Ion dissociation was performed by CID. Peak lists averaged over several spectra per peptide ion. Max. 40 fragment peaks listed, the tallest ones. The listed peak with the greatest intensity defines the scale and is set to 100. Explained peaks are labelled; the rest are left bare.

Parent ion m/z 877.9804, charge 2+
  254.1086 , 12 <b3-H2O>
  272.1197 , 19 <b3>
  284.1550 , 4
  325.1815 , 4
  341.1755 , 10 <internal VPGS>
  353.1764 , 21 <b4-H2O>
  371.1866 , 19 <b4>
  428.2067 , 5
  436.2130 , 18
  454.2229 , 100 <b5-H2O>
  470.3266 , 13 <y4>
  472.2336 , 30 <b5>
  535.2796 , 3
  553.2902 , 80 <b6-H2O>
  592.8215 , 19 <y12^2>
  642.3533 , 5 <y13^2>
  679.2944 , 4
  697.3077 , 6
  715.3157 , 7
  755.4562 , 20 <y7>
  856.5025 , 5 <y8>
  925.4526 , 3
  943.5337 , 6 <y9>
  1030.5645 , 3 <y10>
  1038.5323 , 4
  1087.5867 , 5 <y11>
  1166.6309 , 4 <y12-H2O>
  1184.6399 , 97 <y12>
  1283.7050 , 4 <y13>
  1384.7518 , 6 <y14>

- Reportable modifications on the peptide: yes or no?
  Yes, modified as follows: acetylation on the N-terminus.

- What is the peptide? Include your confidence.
    [+42.0106]-AGTVTVPGSSTPSTPLLK (high)